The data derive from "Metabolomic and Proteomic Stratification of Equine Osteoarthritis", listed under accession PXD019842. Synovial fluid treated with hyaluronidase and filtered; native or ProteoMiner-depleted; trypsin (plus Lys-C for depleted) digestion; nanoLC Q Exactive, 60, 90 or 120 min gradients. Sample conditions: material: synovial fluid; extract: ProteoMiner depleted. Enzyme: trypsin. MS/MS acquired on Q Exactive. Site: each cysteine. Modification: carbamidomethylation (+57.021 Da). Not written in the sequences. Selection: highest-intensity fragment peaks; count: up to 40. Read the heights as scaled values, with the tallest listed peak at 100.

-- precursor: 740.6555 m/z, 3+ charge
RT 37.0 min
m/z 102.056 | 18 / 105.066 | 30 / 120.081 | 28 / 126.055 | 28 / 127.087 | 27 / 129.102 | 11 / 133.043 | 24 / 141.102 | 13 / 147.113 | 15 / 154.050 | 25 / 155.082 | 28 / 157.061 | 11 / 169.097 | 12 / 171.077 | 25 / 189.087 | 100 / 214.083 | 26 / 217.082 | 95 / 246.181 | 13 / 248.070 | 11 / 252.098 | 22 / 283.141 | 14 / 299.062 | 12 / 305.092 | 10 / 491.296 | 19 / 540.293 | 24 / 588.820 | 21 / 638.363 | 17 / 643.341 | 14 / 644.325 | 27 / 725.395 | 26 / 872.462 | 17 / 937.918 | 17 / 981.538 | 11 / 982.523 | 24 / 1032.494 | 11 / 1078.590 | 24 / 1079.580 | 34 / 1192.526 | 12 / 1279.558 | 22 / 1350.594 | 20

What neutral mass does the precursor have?
The m/z less the proton mass (1.00728), all multiplied by 3, is 2218.945 Da.

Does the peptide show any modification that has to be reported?
No, nothing to report.

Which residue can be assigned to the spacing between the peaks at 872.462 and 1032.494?
Observed difference: 160.032. Matching residue: cysteine (C) with carbamidomethylation. Residue mass: 160.031.

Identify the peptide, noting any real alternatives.
SEEPANNQASCCFSFTSRK
Posterior probability: 0.99
Other candidates: nothing close

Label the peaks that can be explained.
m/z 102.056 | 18 immonium E / 105.066 | 30 none / 120.081 | 28 immonium F / 126.055 | 28 none / 127.087 | 27 none / 129.102 | 11 y1-H2O / 133.043 | 24 immonium C(cam) / 141.102 | 13 int. PA-CO / 147.113 | 15 y1 / 154.050 | 25 none / 155.082 | 28 none / 157.061 | 11 none / 169.097 | 12 int. PA / 171.077 | 25 none / 189.087 | 100 a2 / 214.083 | 26 none / 217.082 | 95 b2 / 246.181 | 13 none / 248.070 | 11 int. SC / 252.098 | 22 none / 283.141 | 14 int. PAN / 299.062 | 12 none / 305.092 | 10 none / 491.296 | 19 y4 / 540.293 | 24 none / 588.820 | 21 none / 638.363 | 17 y5 / 643.341 | 14 none / 644.325 | 27 none / 725.395 | 26 y6 / 872.462 | 17 y7 / 937.918 | 17 y16²⁺ / 981.538 | 11 none / 982.523 | 24 none / 1032.494 | 11 y8 / 1078.590 | 24 none / 1079.580 | 34 none / 1192.526 | 12 y9 / 1279.558 | 22 y10 / 1350.594 | 20 y11

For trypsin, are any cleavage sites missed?
1 found, after R18.

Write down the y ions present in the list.
y1, y4, y5, y6, y7, y8, y9, y10, y11 and y16.